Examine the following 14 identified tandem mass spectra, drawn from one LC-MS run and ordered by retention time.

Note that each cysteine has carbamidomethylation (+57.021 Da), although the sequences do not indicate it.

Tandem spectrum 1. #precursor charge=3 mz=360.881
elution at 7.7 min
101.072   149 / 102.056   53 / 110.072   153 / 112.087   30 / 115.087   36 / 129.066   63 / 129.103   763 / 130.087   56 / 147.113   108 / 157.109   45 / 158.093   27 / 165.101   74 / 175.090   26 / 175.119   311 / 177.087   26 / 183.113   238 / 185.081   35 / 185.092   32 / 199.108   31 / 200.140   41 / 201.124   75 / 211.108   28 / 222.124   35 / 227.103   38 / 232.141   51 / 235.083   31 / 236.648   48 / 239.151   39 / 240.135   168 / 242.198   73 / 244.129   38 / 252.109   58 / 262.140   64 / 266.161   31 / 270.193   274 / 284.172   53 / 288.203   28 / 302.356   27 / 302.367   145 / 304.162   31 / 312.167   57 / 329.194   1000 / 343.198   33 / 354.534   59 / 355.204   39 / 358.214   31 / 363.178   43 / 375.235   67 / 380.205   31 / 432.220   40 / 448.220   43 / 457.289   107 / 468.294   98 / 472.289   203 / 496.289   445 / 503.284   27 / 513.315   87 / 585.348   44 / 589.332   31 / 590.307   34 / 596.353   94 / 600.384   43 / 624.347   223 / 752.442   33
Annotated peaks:
101.072 → imm(Q)
102.056 → imm(E)
112.087 → imm(R-NH3)
157.109 → y1-H2O+
158.093 → y1-NH3+
165.101 → y3++
175.119 → y1+
199.108 → int. PE-CO
227.103 → int. PE
232.141 → y2+
240.135 → b4-NH3++
242.198 → a2+
270.193 → b2+
304.162 → b5-NH3++
312.167 → y3-NH3+
329.194 → y3+
355.204 → p-NH3+++
457.289 → y4+
468.294 → a4+
496.289 → b4+
585.348 → y5+
596.353 → a5+
624.347 → b5+
752.442 → b6+
Candidate: RLPEQKPGR (prob. 99%)
Measured neutral mass: 1079.621 Da
Residues whose order the peaks leave open: R1-L2, P3-E4

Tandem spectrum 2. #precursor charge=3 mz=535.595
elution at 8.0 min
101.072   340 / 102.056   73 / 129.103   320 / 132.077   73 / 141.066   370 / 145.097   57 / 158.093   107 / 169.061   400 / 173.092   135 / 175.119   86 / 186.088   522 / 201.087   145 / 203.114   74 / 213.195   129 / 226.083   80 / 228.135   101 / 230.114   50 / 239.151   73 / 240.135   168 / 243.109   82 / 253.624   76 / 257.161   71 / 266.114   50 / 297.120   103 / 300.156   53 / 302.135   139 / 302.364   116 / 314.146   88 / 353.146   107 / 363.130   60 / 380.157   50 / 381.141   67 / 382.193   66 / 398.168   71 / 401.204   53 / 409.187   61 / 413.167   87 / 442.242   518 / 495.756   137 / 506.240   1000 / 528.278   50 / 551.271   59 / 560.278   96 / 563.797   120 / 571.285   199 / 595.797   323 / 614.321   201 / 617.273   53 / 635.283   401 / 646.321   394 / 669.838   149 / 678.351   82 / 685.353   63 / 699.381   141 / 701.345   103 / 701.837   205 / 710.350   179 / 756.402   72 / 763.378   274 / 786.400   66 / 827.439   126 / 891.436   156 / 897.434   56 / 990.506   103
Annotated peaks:
101.072 → imm(Q)
102.056 → imm(E)
145.097 → int. TA-CO
158.093 → a2+
169.061 → b2-NH3+
173.092 → int. TA
175.119 → y1+
186.088 → b2+
201.087 → int. AE
228.135 → int. VQ
230.114 → int. QT
243.109 → int. NQ
253.624 → y4++
257.161 → int. QK
297.120 → b3-NH3+
300.156 → int. AEV
302.135 → int. TAE
314.146 → b3+
382.193 → y6++
398.168 → b4-NH3+
401.204 → int. TAEV
409.187 → y3+
442.242 → y4-CH4SO+
495.756 → y8++
506.240 → y4+
528.278 → y9-CH4SO++
551.271 → y9-H2O++
560.278 → y9++
563.797 → y10-CH4SO++
571.285 → y5-CH4SO+
595.797 → y10++
614.321 → y11-CH4SO++
617.273 → y5-H2O+
635.283 → y5+
646.321 → y11++
678.351 → y12-CH4SO++
699.381 → y6-CH4SO+
701.345 → y12-H2O++
701.837 → y12-NH3++
710.350 → y12++
763.378 → y6+
827.439 → y7-CH4SO+
891.436 → y7+
990.506 → y8+
Candidate: ANQTAEVQKEPSM(+15.99)R (prob. 99%)
Measured neutral mass: 1603.763 Da
Residues whose order the peaks leave open: A1-N2, S12-M13

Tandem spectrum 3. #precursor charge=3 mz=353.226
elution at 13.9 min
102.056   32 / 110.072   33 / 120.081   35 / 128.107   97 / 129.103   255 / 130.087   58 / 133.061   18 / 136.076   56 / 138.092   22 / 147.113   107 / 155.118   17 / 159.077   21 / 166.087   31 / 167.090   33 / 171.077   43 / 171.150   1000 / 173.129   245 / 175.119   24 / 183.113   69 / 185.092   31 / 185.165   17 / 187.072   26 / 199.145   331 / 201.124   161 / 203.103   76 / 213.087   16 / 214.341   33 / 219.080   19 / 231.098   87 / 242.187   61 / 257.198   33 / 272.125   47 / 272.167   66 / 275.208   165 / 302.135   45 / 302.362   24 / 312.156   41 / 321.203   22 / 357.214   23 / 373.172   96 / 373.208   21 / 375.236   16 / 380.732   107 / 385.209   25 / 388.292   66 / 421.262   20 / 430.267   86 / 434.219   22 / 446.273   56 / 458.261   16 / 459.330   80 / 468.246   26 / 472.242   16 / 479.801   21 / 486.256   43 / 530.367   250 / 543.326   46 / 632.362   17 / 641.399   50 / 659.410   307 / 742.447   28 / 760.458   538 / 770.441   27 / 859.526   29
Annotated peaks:
102.056 → imm(E)
129.103 → y1-H2O+
130.087 → y1-NH3+
147.113 → y1+
171.150 → a2+
173.129 → int. VT-CO
183.113 → int. VT-H2O
199.145 → b2+
201.124 → int. VT
203.103 → int. TE-CO
213.087 → int. TE-H2O
231.098 → int. TE
242.187 → int. IK
257.198 → y2-H2O+
272.125 → int. EAA
275.208 → y2+
302.135 → int. TEA
321.203 → y6-H2O++
373.172 → int. TEAA
380.732 → y7++
385.209 → int. EAAI
388.292 → y3+
421.262 → y8-H2O++
430.267 → y8++
459.330 → y4+
479.801 → y9++
530.367 → y5+
641.399 → y6-H2O+
659.410 → y6+
742.447 → y7-H2O+
760.458 → y7+
859.526 → y8+
Candidate: VVVTEAAIKK (prob. 99%)
Measured neutral mass: 1056.656 Da
Residues whose order the peaks leave open: none

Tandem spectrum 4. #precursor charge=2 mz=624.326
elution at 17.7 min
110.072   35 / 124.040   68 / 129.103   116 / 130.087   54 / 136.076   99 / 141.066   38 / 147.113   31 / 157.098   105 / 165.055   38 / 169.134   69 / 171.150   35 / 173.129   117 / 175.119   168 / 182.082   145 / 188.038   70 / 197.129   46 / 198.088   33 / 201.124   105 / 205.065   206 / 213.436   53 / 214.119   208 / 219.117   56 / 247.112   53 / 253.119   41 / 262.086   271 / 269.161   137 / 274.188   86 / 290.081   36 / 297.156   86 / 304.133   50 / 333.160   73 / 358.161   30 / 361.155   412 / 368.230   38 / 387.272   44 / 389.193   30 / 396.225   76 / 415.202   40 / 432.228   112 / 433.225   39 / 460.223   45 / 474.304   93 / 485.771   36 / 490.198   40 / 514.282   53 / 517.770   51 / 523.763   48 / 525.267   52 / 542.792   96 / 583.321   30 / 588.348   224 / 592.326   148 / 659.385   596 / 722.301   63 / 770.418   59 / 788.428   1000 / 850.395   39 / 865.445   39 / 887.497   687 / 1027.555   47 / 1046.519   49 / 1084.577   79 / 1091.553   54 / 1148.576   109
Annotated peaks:
129.103 → a2+
157.098 → b2+
173.129 → int. SI-CO
175.119 → y1+
201.124 → int. SI
205.065 → int. GM(+15.99)
214.119 → b3+
219.117 → int. M(+15.99)V-CO
247.112 → int. M(+15.99)V
262.086 → int. GGM(+15.99)
274.188 → y2+
297.156 → b4-CH4SO+
304.133 → int. GM(+15.99)V
333.160 → a4+
361.155 → b4+
387.272 → y3+
396.225 → b5-CH4SO+
432.228 → a5+
460.223 → b5+
474.304 → y4+
485.771 → y9-CH4SO++
517.770 → y9++
525.267 → b6-CH4SO+
588.348 → y5+
592.326 → p-CH4SO++
659.385 → y6+
770.418 → y7-H2O+
788.428 → y7+
887.497 → y8+
1027.555 → y10-CH4SO+
1084.577 → y11-CH4SO+
1091.553 → y10+
1148.576 → y11+
Candidate: VGGM(+15.99)VEANSIVR (prob. 99%)
Measured neutral mass: 1246.637 Da
Residues whose order the peaks leave open: none

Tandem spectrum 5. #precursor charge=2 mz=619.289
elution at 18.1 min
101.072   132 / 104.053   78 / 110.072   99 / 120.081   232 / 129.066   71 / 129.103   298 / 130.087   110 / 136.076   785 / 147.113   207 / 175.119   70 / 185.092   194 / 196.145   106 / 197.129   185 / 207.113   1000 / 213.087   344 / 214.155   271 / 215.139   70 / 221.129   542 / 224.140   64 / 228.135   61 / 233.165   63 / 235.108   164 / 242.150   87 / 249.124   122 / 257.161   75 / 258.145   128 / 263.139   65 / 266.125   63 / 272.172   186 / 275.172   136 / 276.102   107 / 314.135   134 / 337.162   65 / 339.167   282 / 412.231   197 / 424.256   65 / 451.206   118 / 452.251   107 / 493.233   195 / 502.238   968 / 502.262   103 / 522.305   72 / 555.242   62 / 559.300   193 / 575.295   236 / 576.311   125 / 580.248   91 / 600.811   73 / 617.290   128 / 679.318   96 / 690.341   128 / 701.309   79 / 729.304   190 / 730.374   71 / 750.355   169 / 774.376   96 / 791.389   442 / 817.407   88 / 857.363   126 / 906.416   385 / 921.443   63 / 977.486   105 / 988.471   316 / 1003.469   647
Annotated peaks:
101.072 → imm(Q)
104.053 → imm(M)
110.072 → imm(H)
120.081 → imm(F)
129.103 → y1-H2O+
130.087 → y1-NH3+
136.076 → imm(Y)
147.113 → y1+
185.092 → int. PD-CO
207.113 → a2+
213.087 → int. PD
235.108 → b2+
257.161 → y2-H2O+
258.145 → y2-NH3+
266.125 → int. HQ
275.172 → y2+
314.135 → int. PDT
337.162 → y5-NH3++
412.231 → y3+
493.233 → y8-H2O++
502.238 → y8++
559.300 → y4+
690.341 → y5+
729.304 → int. PDTMFH
791.389 → y6+
906.416 → y7+
1003.469 → y8+
Candidate: AYPDTMFHQK (prob. 99%)
Measured neutral mass: 1236.563 Da
Residues whose order the peaks leave open: A1-Y2

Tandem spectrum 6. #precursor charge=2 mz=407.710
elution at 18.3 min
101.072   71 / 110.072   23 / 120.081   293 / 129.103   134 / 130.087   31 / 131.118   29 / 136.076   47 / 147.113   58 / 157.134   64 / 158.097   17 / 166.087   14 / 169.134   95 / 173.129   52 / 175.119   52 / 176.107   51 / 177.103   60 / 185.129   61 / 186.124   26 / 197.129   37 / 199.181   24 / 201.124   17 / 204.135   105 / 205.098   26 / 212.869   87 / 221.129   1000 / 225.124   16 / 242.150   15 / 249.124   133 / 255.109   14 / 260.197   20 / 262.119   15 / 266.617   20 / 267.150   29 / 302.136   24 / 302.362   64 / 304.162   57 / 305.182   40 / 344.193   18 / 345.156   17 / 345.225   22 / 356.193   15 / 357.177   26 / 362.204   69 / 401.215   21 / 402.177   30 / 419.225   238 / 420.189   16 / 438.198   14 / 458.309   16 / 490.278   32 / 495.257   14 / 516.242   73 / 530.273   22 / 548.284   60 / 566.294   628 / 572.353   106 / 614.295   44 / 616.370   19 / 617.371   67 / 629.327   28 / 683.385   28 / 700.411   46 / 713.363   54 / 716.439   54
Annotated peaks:
120.081 → imm(F)
129.103 → y1-H2O+
130.087 → y1-NH3+
147.113 → y1+
177.103 → int. FG-CO
186.124 → y2-H2O+
204.135 → y2+
205.098 → int. FG
221.129 → a2+
249.124 → b2+
262.119 → int. FGG
305.182 → y3+
344.193 → y4-H2O+
362.204 → y4+
401.215 → y5-H2O+
419.225 → y5+
548.284 → y6-H2O+
566.294 → y6+
713.363 → y7+
Candidate: TFFGGTGK (prob. 99%)
Measured neutral mass: 813.405 Da
Residues whose order the peaks leave open: none

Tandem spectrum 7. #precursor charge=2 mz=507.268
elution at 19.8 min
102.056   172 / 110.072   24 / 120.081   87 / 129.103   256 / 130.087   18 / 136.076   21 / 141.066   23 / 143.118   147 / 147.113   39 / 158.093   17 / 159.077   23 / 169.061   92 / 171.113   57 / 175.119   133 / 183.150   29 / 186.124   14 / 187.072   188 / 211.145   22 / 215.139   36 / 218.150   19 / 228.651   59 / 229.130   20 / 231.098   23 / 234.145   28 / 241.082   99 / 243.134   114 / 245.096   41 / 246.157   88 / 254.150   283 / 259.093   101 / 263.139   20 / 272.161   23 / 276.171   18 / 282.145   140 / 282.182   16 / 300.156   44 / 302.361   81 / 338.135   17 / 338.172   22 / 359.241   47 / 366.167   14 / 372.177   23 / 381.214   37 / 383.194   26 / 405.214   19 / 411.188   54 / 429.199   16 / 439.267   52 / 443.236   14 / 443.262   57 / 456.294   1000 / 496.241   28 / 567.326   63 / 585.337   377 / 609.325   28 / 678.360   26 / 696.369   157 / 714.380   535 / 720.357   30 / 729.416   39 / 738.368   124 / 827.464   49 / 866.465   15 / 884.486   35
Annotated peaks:
102.056 → imm(E)
120.081 → imm(F)
129.103 → y1-H2O+
130.087 → y1-NH3+
147.113 → y1+
234.145 → y2+
276.171 → b2+
381.214 → y3+
405.214 → b3+
496.241 → y4+
609.325 → y5+
720.357 → y6-H2O+
738.368 → y6+
866.465 → y7+
Candidate: FKEIDFSK (prob. 90%)
Measured neutral mass: 1012.521 Da
Residues whose order the peaks leave open: none

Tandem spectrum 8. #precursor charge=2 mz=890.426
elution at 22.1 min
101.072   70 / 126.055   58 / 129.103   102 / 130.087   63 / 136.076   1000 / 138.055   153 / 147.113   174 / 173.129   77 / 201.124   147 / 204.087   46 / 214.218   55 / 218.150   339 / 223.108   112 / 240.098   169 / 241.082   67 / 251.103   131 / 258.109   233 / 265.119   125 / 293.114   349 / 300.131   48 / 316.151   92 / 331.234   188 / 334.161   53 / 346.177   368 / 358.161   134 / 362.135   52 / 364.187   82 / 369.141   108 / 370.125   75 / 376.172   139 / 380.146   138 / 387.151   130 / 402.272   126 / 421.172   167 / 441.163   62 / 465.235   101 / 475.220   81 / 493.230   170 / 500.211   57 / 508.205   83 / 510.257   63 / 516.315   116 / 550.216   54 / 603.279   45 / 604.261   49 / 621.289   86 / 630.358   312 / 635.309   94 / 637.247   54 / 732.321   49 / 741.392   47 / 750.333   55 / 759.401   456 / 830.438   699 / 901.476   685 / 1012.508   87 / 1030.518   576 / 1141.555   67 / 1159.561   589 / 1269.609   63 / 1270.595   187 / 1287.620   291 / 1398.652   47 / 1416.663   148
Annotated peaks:
101.072 → imm(Q)
129.103 → y1-H2O+
130.087 → y1-NH3+
136.076 → imm(Y)
147.113 → y1+
173.129 → a2+
201.124 → b2+
218.150 → y2+
223.108 → int. SY-CO
240.098 → int. EQ-H2O
251.103 → int. SY
258.109 → int. EQ
265.119 → int. YE-CO
293.114 → int. YE
300.131 → int. NNA
331.234 → y3+
346.177 → b3-H2O+
362.135 → int. SYE-H2O
364.187 → b3+
369.141 → int. EQE-H2O
380.146 → int. SYE
387.151 → int. EQE
402.272 → y4+
421.172 → int. YEQ
465.235 → a4+
475.220 → b4-H2O+
493.230 → b4+
508.205 → int. SYEQ
516.315 → y5+
550.216 → int. YEQE
603.279 → b5-H2O+
604.261 → b5-NH3+
621.289 → b5+
630.358 → y6+
635.309 → y12-H2O++
732.321 → b6-H2O+
741.392 → y7-H2O+
750.333 → b6+
759.401 → y7+
830.438 → y8+
901.476 → y9+
1012.508 → y10-H2O+
1030.518 → y10+
1141.555 → y11-H2O+
1159.561 → y11+
1269.609 → y12-H2O+
1270.595 → y12-NH3+
1287.620 → y12+
1398.652 → y13-H2O+
1416.663 → y13+
Candidate: LSYEQEEAAENNALAK (prob. 99%)
Measured neutral mass: 1778.837 Da
Residues whose order the peaks leave open: L1-S2

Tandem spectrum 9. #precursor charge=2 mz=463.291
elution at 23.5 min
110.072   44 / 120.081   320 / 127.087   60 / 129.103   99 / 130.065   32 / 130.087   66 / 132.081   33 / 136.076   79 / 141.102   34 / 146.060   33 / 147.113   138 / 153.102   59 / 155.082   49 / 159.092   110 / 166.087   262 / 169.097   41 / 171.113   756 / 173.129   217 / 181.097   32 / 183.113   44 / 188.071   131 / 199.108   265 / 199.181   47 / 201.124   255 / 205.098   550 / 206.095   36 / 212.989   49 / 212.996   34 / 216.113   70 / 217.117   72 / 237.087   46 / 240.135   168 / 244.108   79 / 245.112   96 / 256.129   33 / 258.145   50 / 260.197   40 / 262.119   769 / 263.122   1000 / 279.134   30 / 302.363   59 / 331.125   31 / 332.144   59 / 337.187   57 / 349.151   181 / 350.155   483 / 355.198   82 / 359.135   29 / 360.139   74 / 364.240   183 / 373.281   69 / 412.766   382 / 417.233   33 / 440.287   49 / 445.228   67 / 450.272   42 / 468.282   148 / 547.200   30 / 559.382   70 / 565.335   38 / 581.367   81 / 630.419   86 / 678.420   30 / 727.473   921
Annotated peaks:
129.103 → y1-H2O+
130.087 → y1-NH3+
147.113 → y1+
171.113 → a2+
181.097 → b2-H2O+
199.108 → b2+
240.135 → int. ASV-H2O
256.129 → int. PAS
258.145 → int. ASV
260.197 → y2+
355.198 → int. PASV
364.240 → y7++
373.281 → y3+
412.766 → y8++
468.282 → int. PASVL
559.382 → y5+
565.335 → int. PPASVL
581.367 → int. PASVLL
630.419 → y6+
727.473 → y7+
Candidate: TPPASVLLK (prob. 99%)
Measured neutral mass: 924.567 Da
Residues whose order the peaks leave open: S5-V6

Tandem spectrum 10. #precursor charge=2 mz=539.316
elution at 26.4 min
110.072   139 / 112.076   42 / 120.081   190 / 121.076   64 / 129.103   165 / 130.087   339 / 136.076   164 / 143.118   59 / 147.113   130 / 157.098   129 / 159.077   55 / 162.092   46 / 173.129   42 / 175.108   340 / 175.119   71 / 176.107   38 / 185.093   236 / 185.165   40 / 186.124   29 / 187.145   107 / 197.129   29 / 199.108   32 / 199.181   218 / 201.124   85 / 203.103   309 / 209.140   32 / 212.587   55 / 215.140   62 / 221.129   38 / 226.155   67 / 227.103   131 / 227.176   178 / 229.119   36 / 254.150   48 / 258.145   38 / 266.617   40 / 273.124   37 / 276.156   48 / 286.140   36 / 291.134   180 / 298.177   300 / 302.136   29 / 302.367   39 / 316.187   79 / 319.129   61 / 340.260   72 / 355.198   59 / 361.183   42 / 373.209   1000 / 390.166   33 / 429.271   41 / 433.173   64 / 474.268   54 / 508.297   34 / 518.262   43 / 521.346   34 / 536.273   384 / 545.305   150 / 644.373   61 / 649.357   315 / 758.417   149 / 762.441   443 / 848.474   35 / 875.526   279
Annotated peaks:
129.103 → y1-H2O+
130.087 → y1-NH3+
136.076 → imm(Y)
147.113 → y1+
175.108 → a2+
185.093 → b2-H2O+
187.145 → int. TI-CO
197.129 → int. TI-H2O
199.108 → int. PE-CO
199.181 → int. II-CO
203.103 → b2+
215.140 → int. TI
227.103 → int. PE
227.176 → int. II
258.145 → y2-H2O+
276.156 → y2+
298.177 → b3-H2O+
316.187 → b3+
340.260 → int. III
355.198 → y3-H2O+
373.209 → y3+
390.166 → int. YPE
429.271 → b4+
518.262 → y4-H2O+
536.273 → y4+
649.357 → y5+
762.441 → y6+
875.526 → y7+
Candidate: TTIIIYPEK (prob. 99%)
Measured neutral mass: 1076.617 Da
Residues whose order the peaks leave open: none

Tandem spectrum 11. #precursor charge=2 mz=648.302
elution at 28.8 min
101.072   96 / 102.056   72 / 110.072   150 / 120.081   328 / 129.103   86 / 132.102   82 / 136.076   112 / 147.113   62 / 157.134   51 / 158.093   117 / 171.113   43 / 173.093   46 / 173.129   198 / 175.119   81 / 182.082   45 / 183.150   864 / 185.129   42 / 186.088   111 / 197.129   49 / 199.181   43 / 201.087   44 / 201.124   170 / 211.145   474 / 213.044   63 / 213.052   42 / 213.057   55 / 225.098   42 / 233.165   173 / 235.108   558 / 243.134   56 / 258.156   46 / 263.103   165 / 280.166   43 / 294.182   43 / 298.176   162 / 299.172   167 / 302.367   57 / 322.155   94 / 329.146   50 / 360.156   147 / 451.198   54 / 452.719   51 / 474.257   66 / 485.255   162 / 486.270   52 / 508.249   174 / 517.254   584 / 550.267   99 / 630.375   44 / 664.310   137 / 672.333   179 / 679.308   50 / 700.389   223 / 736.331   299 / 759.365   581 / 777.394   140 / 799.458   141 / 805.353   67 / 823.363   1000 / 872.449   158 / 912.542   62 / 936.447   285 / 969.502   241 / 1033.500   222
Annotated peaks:
102.056 → imm(E)
120.081 → imm(F)
158.093 → y1-NH3+
173.129 → int. LS-CO
175.119 → y1+
183.150 → int. PL-CO
201.124 → int. LS
211.145 → int. PL
235.108 → a2+
258.156 → y2-CH4SO+
263.103 → b2+
280.166 → int. PLS-H2O
298.176 → int. PLS
322.155 → y2+
360.156 → b3+
451.198 → y3+
485.255 → y9-CH4SO++
486.270 → y4-CH4SO+
508.249 → y9-H2O++
517.254 → y9++
550.267 → y4+
672.333 → y6-CH4SO+
679.308 → y5+
736.331 → y6+
759.365 → y7-CH4SO+
805.353 → y7-H2O+
823.363 → y7+
872.449 → y8-CH4SO+
936.447 → y8+
969.502 → y9-CH4SO+
1033.500 → y9+
Candidate: DFPLSGEVEM(+15.99)R (prob. 99%)
Measured neutral mass: 1294.589 Da
Residues whose order the peaks leave open: D1-F2

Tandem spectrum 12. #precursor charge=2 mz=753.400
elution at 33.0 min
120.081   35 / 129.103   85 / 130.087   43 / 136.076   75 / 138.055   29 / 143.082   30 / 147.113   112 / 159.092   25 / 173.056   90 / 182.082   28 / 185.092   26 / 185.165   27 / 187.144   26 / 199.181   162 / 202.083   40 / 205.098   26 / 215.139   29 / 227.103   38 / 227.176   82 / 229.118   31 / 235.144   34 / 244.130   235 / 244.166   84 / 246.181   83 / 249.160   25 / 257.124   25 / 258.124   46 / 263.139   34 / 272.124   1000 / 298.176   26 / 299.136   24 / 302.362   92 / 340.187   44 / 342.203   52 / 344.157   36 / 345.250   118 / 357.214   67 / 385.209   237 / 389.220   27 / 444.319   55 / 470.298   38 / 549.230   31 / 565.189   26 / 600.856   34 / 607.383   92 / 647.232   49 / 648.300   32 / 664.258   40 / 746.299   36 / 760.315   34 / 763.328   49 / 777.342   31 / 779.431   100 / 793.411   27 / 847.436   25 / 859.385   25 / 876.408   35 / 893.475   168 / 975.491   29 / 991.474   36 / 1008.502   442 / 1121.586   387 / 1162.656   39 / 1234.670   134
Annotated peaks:
129.103 → y1-H2O+
130.087 → y1-NH3+
136.076 → imm(Y)
147.113 → y1+
173.056 → b2+
199.181 → int. IL-CO
227.176 → int. IL
229.118 → int. LD
235.144 → int. YV-CO
244.130 → a3+
246.181 → y2+
263.139 → int. YV
272.124 → b3+
342.203 → int. ILD
345.250 → y3+
357.214 → a4+
385.209 → b4+
444.319 → y4+
607.383 → y5+
779.431 → y7+
893.475 → y8+
991.474 → y9-NH3+
1008.502 → y9+
1121.586 → y10+
1234.670 → y11+
Candidate: DGVILDNGDYVVVK (prob. 99%)
Measured neutral mass: 1504.785 Da
Residues whose order the peaks leave open: D1-G2, G8-D9

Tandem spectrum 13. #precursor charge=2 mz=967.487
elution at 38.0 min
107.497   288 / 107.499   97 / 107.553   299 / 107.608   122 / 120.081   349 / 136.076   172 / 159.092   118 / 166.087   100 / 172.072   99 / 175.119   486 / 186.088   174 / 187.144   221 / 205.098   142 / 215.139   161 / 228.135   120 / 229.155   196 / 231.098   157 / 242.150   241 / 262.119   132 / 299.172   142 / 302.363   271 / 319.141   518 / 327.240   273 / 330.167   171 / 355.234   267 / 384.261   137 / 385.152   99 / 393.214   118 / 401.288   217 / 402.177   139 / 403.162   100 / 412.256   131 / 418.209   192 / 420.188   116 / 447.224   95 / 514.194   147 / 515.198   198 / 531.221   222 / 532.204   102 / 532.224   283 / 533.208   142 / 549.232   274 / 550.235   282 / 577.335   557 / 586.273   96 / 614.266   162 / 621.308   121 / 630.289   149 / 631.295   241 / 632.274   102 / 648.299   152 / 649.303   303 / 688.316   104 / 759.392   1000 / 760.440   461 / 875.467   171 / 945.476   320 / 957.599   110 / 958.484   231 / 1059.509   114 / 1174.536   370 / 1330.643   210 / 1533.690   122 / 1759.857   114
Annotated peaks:
175.119 → y1+
187.144 → a2+
215.139 → b2+
384.261 → y3-NH3+
401.288 → y3+
759.392 → y14++
760.440 → y6+
875.467 → y7+
958.484 → p-H2O++
1059.509 → b11+
1174.536 → b12+
1330.643 → y12-NH3+
1533.690 → b15+
1759.857 → b17+
Candidate: TISDAVSGGRDDVMEILR (prob. 90%)
Measured neutral mass: 1932.959 Da
Residues whose order the peaks leave open: T1-I2, S3-D4, A5-D11, V13-E15

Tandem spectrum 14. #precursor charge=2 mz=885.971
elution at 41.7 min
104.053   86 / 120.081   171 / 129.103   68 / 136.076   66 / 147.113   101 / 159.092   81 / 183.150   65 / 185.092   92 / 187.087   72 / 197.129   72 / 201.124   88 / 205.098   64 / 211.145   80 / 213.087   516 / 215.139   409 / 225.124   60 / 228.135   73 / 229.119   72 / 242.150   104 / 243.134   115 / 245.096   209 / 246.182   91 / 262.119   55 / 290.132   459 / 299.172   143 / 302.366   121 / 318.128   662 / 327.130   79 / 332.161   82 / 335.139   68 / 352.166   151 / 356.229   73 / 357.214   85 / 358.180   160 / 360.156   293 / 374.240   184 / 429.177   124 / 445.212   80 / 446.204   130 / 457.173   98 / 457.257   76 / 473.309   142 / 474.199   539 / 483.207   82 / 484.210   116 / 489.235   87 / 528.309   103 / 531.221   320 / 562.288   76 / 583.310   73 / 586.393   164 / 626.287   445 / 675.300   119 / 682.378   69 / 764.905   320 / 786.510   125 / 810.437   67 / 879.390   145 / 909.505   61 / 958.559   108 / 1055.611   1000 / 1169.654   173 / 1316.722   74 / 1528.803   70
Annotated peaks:
120.081 → imm(F)
129.103 → y1-H2O+
147.113 → y1+
215.139 → a2+
225.124 → b2-H2O+
243.134 → b2+
246.182 → y2+
356.229 → y3-H2O+
357.214 → y3-NH3+
360.156 → int. PDF
374.240 → y3+
473.309 → y4+
474.199 → int. PDFN
528.309 → y10++
583.310 → int. PGDTVL
586.393 → y5+
764.905 → y14++
786.510 → y7+
958.559 → y9+
1055.611 → y10+
1169.654 → y11+
1316.722 → y12+
1528.803 → y14+
Candidate: EIPDFNPGDTVLVQVK (prob. 99%)
Measured neutral mass: 1769.927 Da
Residues whose order the peaks leave open: E1-I2, P3-D4, G8-D9, T10-V11

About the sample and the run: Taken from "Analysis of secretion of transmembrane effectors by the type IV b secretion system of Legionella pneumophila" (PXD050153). Sample: Legionella pneumophila. The study asks how transmembrane-domain effectors of Legionella pneumophila are secreted by the type IVb (Dot/Icm) secretion system. Bacterial crude membranes were separated on a sucrose density gradient into 12 fractions, and fractions were analysed by in-gel digestion and LC-MS/MS to profile effector localisation. Some inner membrane samples were urea-extracted before analysis. The protease here was trypsin. Fragmentation was carried out by HCD, with Q Exactive as the instrument.